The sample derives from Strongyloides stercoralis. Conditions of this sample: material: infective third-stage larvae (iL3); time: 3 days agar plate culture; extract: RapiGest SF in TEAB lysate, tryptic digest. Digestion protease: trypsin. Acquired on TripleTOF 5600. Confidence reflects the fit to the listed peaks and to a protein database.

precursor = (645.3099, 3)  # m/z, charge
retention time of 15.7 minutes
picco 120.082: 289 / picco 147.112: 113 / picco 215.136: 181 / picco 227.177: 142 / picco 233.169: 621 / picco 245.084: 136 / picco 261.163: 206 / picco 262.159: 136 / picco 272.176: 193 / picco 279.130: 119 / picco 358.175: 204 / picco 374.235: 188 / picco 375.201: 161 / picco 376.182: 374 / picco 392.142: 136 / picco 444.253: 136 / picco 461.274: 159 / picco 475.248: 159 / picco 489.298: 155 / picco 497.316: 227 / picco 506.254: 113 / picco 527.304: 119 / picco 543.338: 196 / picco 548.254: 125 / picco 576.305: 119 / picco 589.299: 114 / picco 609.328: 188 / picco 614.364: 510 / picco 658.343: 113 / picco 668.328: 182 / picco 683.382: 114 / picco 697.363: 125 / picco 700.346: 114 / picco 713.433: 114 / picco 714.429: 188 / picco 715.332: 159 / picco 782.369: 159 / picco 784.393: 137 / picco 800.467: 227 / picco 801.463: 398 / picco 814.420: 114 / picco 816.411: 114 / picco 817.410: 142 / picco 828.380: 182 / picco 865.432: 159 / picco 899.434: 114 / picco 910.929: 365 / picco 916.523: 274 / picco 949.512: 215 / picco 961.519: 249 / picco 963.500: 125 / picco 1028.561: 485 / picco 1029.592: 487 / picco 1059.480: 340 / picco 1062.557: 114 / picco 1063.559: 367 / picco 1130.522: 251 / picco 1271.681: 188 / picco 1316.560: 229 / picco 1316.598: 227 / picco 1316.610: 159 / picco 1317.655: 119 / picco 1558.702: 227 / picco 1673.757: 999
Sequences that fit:
#1 IFDEIWANYNYDKDK 99%
Modifications: none
Molecular formula: C90H124N20O28
Explained intensity: 33%
Bonds covered: 9 of 14
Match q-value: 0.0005
Neutral mass: 1932.908 Da
Stretches of unproven order: I1-F2, N8-Y9, Y11-D14
Ion assignments:
picco 120.082: 289 (imm(F)) / picco 147.112: 113 (y1) / picco 215.136: 181 (?) / picco 227.177: 142 (?) / picco 233.169: 621 (a2) / picco 245.084: 136 (?) / picco 261.163: 206 (b2) / picco 262.159: 136 (?) / picco 272.176: 193 (?) / picco 279.130: 119 (?) / picco 358.175: 204 (b3-H2O) / picco 374.235: 188 (?) / picco 375.201: 161 (?) / picco 376.182: 374 (b3) / picco 392.142: 136 (?) / picco 444.253: 136 (?) / picco 461.274: 159 (?) / picco 475.248: 159 (?) / picco 489.298: 155 (?) / picco 497.316: 227 (?) / picco 506.254: 113 (?) / picco 527.304: 119 (?) / picco 543.338: 196 (?) / picco 548.254: 125 (?) / picco 576.305: 119 (?) / picco 589.299: 114 (?) / picco 609.328: 188 (?) / picco 614.364: 510 (?) / picco 658.343: 113 (?) / picco 668.328: 182 (y5) / picco 683.382: 114 (?) / picco 697.363: 125 (?) / picco 700.346: 114 (?) / picco 713.433: 114 (?) / picco 714.429: 188 (?) / picco 715.332: 159 (y11^2) / picco 782.369: 159 (y6) / picco 784.393: 137 (?) / picco 800.467: 227 (?) / picco 801.463: 398 (?) / picco 814.420: 114 (?) / picco 816.411: 114 (?) / picco 817.410: 142 (?) / picco 828.380: 182 (b13-NH3^2) / picco 865.432: 159 (?) / picco 899.434: 114 (?) / picco 910.929: 365 (?) / picco 916.523: 274 (?) / picco 949.512: 215 (?) / picco 961.519: 249 (?) / picco 963.500: 125 (?) / picco 1028.561: 485 (?) / picco 1029.592: 487 (?) / picco 1059.480: 340 (y8) / picco 1062.557: 114 (?) / picco 1063.559: 367 (?) / picco 1130.522: 251 (y9) / picco 1271.681: 188 (?) / picco 1316.560: 229 (?) / picco 1316.598: 227 (y10) / picco 1316.610: 159 (?) / picco 1317.655: 119 (?) / picco 1558.702: 227 (y12) / picco 1673.757: 999 (y13)